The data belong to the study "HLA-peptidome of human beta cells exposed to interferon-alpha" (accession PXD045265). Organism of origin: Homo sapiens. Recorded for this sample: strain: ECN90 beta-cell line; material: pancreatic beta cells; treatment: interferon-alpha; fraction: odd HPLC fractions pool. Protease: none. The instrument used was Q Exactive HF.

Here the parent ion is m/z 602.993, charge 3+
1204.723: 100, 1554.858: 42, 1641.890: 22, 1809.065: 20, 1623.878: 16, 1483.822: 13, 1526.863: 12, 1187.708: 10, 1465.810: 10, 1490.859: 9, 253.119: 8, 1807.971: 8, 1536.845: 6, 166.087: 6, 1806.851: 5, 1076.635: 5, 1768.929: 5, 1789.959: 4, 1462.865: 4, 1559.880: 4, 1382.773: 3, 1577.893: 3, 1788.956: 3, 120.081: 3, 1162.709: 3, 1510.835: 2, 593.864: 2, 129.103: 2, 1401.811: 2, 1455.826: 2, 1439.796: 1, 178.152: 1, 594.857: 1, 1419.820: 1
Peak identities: 166.087 = y1 +F, 253.119 = y2 +S, 1382.773 = b12, 1483.822 = b13 +T, 1554.858 = b14 +A, 1641.890 = b15 +S, 1419.820 = b13-CH4SO, 1465.810 = b13-H2O, 1490.859 = b14-CH4SO, 1536.845 = b14-H2O, 1577.893 = b15-CH4SO, 1623.878 = b15-H2O, 1455.826 = a13, 1526.863 = a14, 120.081 = Imm-F
Best candidate: KRM[+15.9949]PVKEVRGGQTASF, probability 90%
Elemental formula: C77H131N25O23S | Share of listed intensity explained: 46% | Cleavages seen: 4 of 15 | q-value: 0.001 | Organism: Homo sapiens